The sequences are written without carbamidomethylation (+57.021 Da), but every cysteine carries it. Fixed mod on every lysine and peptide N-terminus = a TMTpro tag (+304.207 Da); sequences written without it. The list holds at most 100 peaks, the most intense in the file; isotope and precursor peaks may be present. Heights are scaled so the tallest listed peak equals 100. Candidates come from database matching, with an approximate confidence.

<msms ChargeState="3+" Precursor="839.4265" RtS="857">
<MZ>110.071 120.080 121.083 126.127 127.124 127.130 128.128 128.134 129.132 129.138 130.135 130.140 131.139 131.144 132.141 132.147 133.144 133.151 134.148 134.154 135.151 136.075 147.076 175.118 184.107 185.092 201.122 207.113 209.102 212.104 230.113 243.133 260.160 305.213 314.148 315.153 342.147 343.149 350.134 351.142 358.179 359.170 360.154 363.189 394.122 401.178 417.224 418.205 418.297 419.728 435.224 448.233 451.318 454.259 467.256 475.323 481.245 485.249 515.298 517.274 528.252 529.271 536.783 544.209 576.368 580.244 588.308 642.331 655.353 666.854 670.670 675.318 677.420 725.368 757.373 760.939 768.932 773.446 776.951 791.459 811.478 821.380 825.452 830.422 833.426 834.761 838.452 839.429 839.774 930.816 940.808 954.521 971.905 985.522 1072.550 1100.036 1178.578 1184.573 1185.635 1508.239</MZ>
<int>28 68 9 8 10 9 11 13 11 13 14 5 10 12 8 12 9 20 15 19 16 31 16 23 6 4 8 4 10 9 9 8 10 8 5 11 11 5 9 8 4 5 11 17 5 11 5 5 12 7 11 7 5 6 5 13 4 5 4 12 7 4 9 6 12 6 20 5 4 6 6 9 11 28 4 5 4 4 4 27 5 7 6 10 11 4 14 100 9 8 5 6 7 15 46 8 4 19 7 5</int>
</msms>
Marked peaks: 175.118: y1 +R; 418.205: y3 +QD; 517.274: y4 +V; 588.308: y5 +A; 725.368: y6 +H; 363.189: y6 2+; 419.728: y7 2+ +I; 985.522: y8 +F; 1072.550: y9 +S; 536.783: y9 2+; 1185.635: y10 +L; 666.854: y11 2+ +F; 418.297: b1 +L; 475.323: b2 +G; 576.368: b3 +T; 677.420: b4 +T; 791.459: b5 +N; 954.521: b6 +Y; 1184.573: b8 +DD; 401.178: y3-NH3; 773.446: b5-H2O; 833.426: precursor-H2O 3+; 839.429: precursor 3+; 201.122: int LS; 209.102: int HA; 394.122: int YDD; 485.249: int SFIH; 110.071: immonium H; 120.080: immonium F; 136.075: immonium Y; 305.213: tag ion; 126.127: reporter ion; 127.124: reporter ion; 127.130: reporter ion; 128.128: reporter ion; 128.134: reporter ion; 129.132: reporter ion; 129.138: reporter ion; 130.135: reporter ion; 130.140: reporter ion; 131.139: reporter ion; 131.144: reporter ion; 132.141: reporter ion; 132.147: reporter ion; 133.144: reporter ion; 133.151: reporter ion; 134.148: reporter ion; 134.154: reporter ion; 135.151: reporter ion; 121.083: immonium F isotope
Best candidate: LGTTNYDDFLSFIHAVQDR, 0.99
Monoisotopic mass: 2515.2668 Da
Explained intensity: 71%
Taxon: Homo sapiens
Measured neutral mass: 2515.258 Da
Residues the ladder does not order: Q17-D18

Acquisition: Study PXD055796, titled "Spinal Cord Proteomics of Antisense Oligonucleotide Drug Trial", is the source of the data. The material is from Homo sapiens. Enzyme: trypsin. Acquisition: HCD on Orbitrap Astral.